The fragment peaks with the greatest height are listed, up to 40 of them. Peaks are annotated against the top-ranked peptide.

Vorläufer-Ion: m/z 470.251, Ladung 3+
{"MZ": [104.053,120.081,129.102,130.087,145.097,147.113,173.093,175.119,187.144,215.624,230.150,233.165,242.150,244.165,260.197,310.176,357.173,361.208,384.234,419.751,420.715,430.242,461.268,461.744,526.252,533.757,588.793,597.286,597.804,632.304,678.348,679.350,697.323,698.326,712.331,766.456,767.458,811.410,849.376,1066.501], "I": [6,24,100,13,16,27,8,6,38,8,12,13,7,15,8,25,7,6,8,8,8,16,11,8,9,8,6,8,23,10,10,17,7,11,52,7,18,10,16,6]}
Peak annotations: imm(F) at 120.081 | y1-H2O at 129.102 | y1-NH3 at 130.087 | y1 at 147.113 | a2 at 187.144 | y3 at 361.208 | y9++ at 533.757 | y10-H2O++ at 588.793 | y10++ at 597.804 | y9 at 1066.501
Leading candidate: TIKGDFEEKVDK
Probability: 0.90
Also possible: none close
Monoisotopic mass: 1407.7246 Da
Matched intensity: 40%
Bonds covered: 4 of 11
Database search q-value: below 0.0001
Source protein: precorrin-2 dehydrogenase (Celly_1974, F0RD95)
Taxon: Cellulophaga lytica
Precursor neutral mass: 1407.731 Da
Order not shown by the fragments: T1-I2, G4-K9, V10-D11

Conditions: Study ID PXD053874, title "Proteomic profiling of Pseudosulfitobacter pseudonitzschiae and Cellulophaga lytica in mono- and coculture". Species in the dataset: Cellulophaga lytica and Pseudosulfitobacter pseudonitzschiae. Digestion protease: trypsin. Acquisition: HCD on Orbitrap Exploris 480.